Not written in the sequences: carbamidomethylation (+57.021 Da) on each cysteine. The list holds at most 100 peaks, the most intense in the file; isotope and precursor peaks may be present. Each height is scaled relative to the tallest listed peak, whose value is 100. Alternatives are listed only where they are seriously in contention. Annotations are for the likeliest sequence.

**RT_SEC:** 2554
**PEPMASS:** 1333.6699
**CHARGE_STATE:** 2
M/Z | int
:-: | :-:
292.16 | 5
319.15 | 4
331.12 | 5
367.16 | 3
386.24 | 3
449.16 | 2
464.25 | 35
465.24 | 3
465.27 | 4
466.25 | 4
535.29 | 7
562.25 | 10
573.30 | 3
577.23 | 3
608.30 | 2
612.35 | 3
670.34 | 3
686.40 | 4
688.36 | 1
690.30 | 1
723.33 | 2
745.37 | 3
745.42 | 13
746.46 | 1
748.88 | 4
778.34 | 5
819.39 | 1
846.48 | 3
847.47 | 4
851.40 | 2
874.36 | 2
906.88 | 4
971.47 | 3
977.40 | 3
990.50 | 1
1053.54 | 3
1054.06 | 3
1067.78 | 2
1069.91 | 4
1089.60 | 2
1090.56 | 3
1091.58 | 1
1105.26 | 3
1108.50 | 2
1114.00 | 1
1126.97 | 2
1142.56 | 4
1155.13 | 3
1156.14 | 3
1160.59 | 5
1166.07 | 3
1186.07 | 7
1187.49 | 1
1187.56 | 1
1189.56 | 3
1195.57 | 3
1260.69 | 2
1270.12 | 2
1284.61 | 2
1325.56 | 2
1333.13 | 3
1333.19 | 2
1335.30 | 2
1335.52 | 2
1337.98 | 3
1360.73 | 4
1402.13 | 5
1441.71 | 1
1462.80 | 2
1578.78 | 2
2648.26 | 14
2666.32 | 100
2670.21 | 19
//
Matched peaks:
464.25  y4
535.29  y5
745.42  y7
846.48  y8
1160.59  y11
1360.73  y13
449.16  b4
562.25  b5
690.30  b6
874.36  b8-H2O
1187.56  b11-H2O
2666.32  p
331.12  int(QSD)
Best match: DADFIQSDITVTTVADQTPIAPGYK (fairly confident)
Modifications: none
Chemical formula: C118H184N28O42
Explained intensity: 49%
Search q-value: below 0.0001
Measured neutral mass: 2665.325 Da
Order not fixed by the main ion series: D1-F4, S7-T12, T13-V14, A15-Q17, P19-I20, P22-K25

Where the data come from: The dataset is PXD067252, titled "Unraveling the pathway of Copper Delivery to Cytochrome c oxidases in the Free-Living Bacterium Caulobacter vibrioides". Source species: Caulobacter vibrioides NA1000. Sample details: strain: NA1000; material: whole cells. The protease here was trypsin. Spectrometer: timsTOF Pro.